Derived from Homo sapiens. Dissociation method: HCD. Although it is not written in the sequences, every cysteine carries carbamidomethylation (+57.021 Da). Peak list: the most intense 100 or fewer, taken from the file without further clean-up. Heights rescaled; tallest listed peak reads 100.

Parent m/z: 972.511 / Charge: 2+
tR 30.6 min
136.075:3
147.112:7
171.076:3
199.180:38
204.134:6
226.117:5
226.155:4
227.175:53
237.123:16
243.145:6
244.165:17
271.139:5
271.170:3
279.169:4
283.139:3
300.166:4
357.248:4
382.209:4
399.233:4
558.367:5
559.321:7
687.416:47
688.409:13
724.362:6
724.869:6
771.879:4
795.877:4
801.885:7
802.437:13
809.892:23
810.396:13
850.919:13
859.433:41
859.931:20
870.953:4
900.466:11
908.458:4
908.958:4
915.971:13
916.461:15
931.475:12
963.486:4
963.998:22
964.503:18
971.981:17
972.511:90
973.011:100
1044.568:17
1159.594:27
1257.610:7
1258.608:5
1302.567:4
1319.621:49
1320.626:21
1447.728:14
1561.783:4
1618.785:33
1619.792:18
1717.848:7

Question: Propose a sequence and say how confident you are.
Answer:
* ILVGNKCDLEDERVVGK [very high]

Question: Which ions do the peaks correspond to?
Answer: y1+ = 147.112, y2+ = 204.134, y5+ = 558.367, y6+ = 687.416, y7+ = 802.437, y8+ = 931.475, y9+ = 1044.568, y10+ = 1159.594, y11+ = 1319.621, y12+ = 1447.728, y12++ = 724.362, y13+ = 1561.783, y14+ = 1618.785, y14++ = 809.892, y15+ = 1717.848, y15++ = 859.433, y16++ = 915.971, b2+ = 227.175, b8+ = 900.466, b11+ = 1257.610, b13++ = 771.879, b15++ = 870.953, y15-NH3++ = 850.919, a2+ = 199.180, parent-NH3++ = 963.998, parent++ = 972.511, internal NK = 243.145, internal VGN = 271.139, internal GNK = 300.166, internal VGNK = 399.233, y12++ iso1 = 724.869, y14++ iso1 = 810.396, y15++ iso1 = 859.931, parent-NH3++ iso1 = 964.503, parent++ iso1 = 973.011, b11+ iso1 = 1258.608, y11+ iso1 = 1320.626, y14+ iso1 = 1619.792

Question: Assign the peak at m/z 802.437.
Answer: m/z 802.437: y7+, the last 7 residues (DERVVGK), charge 1+.